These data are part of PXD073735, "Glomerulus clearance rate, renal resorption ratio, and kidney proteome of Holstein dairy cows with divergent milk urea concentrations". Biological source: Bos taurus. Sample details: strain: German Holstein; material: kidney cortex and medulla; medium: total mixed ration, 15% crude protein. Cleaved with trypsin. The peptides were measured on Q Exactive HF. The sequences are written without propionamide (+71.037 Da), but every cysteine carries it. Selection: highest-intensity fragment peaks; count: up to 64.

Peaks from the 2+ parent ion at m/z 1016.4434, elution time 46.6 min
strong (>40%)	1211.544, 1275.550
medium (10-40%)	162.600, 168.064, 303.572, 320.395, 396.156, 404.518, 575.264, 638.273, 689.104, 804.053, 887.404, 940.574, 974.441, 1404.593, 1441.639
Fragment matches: 575.26 is y4, 887.40 is y7, 974.44 is y8, 1275.55 is y11, 638.27 is y11++, 1404.59 is y12, 1211.54 is y11-CH4SO, 1441.64 is y13-CH4SO, 396.16 is b3-H2O
Possible identities:
* YSYLTEPGM[Oxidation]SPQSPCER	good
PTMs: oxidation on M9
Explained intensity: 69%
Cleavages seen: 5 of 16
Organism: Bos taurus
Order not fixed by the main ion series: Y1-T5, P7-M9, P11-S13, P14-R17